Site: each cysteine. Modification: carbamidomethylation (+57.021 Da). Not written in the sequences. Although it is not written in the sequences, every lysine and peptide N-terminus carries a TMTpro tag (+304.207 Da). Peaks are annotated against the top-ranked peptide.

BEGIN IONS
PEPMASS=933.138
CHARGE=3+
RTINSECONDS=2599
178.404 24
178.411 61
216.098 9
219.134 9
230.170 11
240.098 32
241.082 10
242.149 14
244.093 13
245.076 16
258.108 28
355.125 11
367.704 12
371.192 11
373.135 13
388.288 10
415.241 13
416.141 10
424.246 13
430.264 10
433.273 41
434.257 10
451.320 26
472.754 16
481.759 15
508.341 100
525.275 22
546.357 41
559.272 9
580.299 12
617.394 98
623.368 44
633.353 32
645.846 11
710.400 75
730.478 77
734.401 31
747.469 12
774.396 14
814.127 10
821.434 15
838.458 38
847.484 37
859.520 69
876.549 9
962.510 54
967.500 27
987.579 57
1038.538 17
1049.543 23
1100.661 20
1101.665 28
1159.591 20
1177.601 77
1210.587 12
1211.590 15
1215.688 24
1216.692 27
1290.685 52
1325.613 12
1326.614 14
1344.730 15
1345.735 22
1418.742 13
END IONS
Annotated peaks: {"QS internal": 216.098, "EQ-H2O internal": 240.098, "QL internal": 242.149, "QD internal": 244.093, "DE internal": 245.076, "EQ internal": 258.108, "DEQ-H2O internal": 355.125, "LEQ internal": 371.192, "DEQ internal": 373.135, "QDGD internal": 416.141, "b1": 433.273, "y1": 451.320, "y2": 508.341, "b2": 546.357, "b3": 617.394, "y3": 623.368, "y4": 710.400, "b4": 730.478, "y5-NH3": 821.434, "y5": 838.458, "b5": 859.520, "y6": 967.500, "b6": 987.579, "y7": 1038.538, "b7": 1100.661, "y9": 1210.587, "y9 iso1": 1211.590, "b8": 1215.688, "b8 iso1": 1216.692, "y10": 1325.613, "y10 iso1": 1326.614, "b9": 1344.730, "b9 iso1": 1345.735}
Best candidate: QLALEQLDEQDGDAEQSN[Deamidated]GK (99%)
Formula: C104[13C]14H191N27[15N]4O46; Calculated monoisotopic mass: 2796.3911 Da; Explained intensity: 61%; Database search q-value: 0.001; Organism: Homo sapiens; Precursor neutral mass: 2796.392 Da

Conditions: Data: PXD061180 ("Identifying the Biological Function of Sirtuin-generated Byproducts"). The sample is from Homo sapiens. Sample details: strain: HCT116; material: cell lysate; extract: soluble fraction after 48-58 °C heat gradient; multiplexed treatments: water control, O-acetyl-ADP-ribose, ADP-ribose, nicotinamide, NAD, AMP (1 mM each). Peptides were generated by digestion with trypsin. Instrument and fragmentation method: Orbitrap Fusion Lumos, HCD.